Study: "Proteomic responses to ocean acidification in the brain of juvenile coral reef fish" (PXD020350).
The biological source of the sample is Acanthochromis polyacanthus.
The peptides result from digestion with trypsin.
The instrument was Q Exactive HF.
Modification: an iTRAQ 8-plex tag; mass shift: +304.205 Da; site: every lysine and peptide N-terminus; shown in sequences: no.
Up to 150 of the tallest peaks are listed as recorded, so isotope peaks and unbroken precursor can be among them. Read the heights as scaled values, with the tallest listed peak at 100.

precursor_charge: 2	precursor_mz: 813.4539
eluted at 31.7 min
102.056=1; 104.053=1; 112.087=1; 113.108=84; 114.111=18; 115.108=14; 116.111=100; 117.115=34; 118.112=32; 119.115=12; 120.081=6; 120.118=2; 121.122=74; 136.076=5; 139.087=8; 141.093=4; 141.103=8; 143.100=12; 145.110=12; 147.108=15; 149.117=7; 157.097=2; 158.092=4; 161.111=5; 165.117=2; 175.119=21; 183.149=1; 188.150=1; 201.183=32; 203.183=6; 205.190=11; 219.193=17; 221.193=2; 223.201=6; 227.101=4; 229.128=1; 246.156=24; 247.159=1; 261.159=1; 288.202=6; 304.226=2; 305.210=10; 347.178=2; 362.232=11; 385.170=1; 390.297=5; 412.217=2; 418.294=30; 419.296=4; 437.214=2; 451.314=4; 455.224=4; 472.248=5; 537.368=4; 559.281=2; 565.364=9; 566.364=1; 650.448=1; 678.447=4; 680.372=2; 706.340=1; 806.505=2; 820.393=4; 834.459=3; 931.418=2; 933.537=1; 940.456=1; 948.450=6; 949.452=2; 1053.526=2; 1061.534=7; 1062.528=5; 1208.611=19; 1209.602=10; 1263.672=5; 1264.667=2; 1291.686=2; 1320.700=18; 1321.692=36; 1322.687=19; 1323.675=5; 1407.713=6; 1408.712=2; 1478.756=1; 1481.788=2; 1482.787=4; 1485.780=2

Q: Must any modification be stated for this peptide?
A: No modifications to list.

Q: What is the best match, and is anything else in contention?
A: LFLQNFSPEAR (99%)

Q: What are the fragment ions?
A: 175.119 y1, 246.156 y2, 472.248 y4, 559.281 y5, 820.393 y7, 948.450 y8, 1061.534 y9, 1208.611 y10, 418.294 b1, 565.364 b2, 678.447 b3, 806.505 b4, 158.092 y1-NH3, 229.128 y2-NH3, 455.224 y4-NH3, 931.418 y8-NH3, 390.297 a1, 537.368 a2, 650.448 a3, 385.170 SPEA internal, 102.056 imm. E, 112.087 imm. R-NH3, 305.210 cleaved tag, 113.108 tag reporter, 114.111 tag reporter, 115.108 tag reporter, 116.111 tag reporter, 117.115 tag reporter, 118.112 tag reporter, 119.115 tag reporter, 120.118 tag reporter, 121.122 tag reporter, 247.159 y2 isotope, 419.296 b1 isotope, 566.364 b2 isotope, 949.452 y8 isotope, 1062.528 y9 isotope

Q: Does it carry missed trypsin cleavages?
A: Count: 0.

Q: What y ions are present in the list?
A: y1, y2, y4, y5, y7, y8, y9 and y10.

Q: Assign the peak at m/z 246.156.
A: m/z 246.156 = y2; the last 2 residues (AR), charge 1+.

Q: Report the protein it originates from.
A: Parvalbumin (A0A3Q1EKP5), residues 143 to 153.